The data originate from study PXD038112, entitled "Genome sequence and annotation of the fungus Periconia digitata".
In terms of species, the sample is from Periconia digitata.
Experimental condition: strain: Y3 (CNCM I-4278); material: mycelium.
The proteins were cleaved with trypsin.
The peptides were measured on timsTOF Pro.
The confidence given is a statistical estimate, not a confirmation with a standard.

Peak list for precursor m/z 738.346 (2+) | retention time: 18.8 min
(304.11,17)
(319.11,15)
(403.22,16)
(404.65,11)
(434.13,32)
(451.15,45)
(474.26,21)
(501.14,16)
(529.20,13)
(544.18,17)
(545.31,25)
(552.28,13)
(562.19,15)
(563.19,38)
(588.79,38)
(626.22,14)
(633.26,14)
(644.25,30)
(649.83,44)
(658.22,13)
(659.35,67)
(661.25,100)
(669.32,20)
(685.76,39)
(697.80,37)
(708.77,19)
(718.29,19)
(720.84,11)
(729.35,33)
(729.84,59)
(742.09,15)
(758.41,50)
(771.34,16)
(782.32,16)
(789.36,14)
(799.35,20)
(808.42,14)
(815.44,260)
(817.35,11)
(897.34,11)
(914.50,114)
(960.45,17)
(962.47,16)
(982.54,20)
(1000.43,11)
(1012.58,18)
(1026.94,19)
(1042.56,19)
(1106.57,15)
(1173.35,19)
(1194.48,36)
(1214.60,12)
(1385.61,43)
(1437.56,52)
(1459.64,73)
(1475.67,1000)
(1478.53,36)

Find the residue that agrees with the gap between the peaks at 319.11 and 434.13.
The residue mass of aspartate (D) is 115.03, which matches the gap of 115.02.

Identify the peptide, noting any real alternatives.
C(cam)TGDQVGVNAALDR
ID confidence: almost certain, 99%

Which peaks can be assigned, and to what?
815.44 (y8) | 914.50 (y9) | 661.25 (b6) | 659.35 (y6) | 729.84 (p-NH3^2) | 758.41 (y7) | 649.83 (y13-NH3^2) | 729.35 (p-H2O^2) | 434.13 (b4) | 545.31 (y5) | 799.35 (b8-H2O) | 718.29 (b7) | 1042.56 (y10) | 544.18 (b5-H2O) | 403.22 (y3) | 562.19 (b5) | 319.11 (b3) | 789.36 (a8) | 633.26 (a6) | 1214.60 (y12) | 817.35 (b8)

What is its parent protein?
Alpha-soluble NSF attachment protein (PDIGIT_LOCUS1619, A0A9W4U270), residues 212 to 225.